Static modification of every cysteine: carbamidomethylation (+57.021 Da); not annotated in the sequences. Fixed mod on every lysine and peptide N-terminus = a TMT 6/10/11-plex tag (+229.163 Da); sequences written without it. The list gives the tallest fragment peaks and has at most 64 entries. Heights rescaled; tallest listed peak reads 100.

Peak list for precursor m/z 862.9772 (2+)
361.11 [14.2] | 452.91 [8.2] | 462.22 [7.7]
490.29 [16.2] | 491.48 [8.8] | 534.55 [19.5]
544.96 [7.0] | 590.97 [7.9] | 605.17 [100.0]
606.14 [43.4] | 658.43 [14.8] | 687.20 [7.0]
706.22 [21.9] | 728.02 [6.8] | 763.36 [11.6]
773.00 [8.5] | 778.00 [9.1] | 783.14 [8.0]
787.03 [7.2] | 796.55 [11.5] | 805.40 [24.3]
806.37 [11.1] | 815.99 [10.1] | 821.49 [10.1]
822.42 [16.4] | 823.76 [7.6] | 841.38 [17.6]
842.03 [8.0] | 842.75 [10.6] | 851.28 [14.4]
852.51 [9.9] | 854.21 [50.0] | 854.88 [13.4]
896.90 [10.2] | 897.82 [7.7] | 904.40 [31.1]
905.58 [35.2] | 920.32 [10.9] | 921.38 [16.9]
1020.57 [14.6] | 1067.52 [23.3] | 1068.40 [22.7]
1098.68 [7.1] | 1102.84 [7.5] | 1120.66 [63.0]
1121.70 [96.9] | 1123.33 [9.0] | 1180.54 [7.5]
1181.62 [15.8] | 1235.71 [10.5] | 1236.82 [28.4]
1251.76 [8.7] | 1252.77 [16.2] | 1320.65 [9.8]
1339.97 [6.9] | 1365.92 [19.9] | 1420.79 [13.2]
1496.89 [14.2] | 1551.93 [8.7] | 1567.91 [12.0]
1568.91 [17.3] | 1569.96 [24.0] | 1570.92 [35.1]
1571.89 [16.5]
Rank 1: MEDTVVYLASVLR
Estimated confidence: 99%
Also possible: none in contention
Modifications: only the fixed ones
Share of listed intensity explained: 41%
Bond coverage: 9 of 12
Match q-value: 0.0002
Peak labels: [(361.11, "b(1)"), (462.22, "a(2)"), (490.29, "b(2)"), (605.17, "b(3)"), (606.14, "b(3) M+1"), (658.43, "y(6)"), (706.22, "b(4)"), (805.40, "b(5)"), (806.37, "b(5) M+1"), (821.49, "y(7)"), (854.21, "parent-H2O²⁺"), (904.40, "b(6)"), (1067.52, "b(7)"), (1102.84, "y(10)-H2O"), (1120.66, "y(10)"), (1180.54, "b(8)"), (1235.71, "y(11)"), (1251.76, "b(9)"), (1320.65, "b(10)-H2O")]

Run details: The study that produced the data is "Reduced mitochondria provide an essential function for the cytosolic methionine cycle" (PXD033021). The sample was prepared from Paratrimastix pyriformis. Recorded for this sample: material: cells; tmt channels: differential centrifugation subcellular fractions (LOPIT). Enzymatic digestion was performed using trypsin. Fragmentation by CID; spectra measured on Orbitrap Fusion. Expect fragment mass errors of up to 0.5 m/z.